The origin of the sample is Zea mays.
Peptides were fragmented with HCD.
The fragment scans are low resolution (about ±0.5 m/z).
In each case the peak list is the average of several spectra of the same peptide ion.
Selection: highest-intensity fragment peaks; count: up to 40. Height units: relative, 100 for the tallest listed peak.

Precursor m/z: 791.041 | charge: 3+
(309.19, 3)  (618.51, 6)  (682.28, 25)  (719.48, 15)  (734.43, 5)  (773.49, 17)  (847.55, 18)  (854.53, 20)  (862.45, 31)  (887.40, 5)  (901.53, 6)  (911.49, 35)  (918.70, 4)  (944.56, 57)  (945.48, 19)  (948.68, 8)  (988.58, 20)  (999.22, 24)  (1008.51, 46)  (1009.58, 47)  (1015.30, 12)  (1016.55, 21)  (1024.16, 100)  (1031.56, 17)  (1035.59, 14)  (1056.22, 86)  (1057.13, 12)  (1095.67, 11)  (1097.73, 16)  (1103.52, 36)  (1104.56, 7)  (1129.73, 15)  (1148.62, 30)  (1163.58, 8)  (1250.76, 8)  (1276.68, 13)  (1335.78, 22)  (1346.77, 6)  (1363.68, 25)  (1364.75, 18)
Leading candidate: IFDTTLRDGEQSPGATM[+15.9949]TSAEK, 90%
Modified residues: oxidation on M17
Calculated monoisotopic mass: 2370.1009 Da
Explained intensity: 46%
Annotation:
682.28 → y6 or b12(2+)
847.55 → b7
854.53 → y8
911.49 → y9
944.56 → b8-H2O
1008.51 → y10
1056.22 → y20(2+)
1095.67 → y11
1129.73 → y21(2+)
1148.62 → b10
1276.68 → b11
1346.77 → b12-NH3
1363.68 → b12
1364.75 → b12 13C